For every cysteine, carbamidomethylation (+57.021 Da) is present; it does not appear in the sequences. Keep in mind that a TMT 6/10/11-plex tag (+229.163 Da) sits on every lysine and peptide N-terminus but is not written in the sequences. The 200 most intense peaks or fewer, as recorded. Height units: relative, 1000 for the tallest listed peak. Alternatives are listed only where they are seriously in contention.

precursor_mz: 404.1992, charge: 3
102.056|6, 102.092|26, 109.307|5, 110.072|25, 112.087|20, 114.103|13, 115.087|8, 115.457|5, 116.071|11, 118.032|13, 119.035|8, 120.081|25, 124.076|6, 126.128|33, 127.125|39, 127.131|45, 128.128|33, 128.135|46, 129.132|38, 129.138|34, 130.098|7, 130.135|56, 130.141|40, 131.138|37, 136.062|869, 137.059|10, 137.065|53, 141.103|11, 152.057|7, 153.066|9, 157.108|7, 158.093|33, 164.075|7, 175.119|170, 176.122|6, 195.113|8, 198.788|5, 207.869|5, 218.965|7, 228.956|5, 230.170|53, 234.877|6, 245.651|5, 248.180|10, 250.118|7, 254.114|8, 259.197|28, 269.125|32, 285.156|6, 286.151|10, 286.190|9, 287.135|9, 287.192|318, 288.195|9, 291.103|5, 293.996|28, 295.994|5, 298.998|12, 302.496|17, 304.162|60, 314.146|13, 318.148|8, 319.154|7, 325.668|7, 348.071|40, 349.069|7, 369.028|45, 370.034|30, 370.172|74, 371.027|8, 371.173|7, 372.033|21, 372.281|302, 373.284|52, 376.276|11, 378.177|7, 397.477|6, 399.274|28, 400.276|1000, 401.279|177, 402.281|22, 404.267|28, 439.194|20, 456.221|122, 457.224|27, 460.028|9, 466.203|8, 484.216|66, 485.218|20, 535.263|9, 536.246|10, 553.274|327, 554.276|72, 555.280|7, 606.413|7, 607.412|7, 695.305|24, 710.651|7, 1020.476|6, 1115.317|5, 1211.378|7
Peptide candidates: none found
Measured neutral mass: 1209.576 Da

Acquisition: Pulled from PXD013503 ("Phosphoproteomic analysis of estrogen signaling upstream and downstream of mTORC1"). The sample was taken from Homo sapiens. Sample conditions: strain: MCF-7; material: cells; mixed conditions: estrogen; estrogen plus rapamycin. The measurements were made on Q Exactive.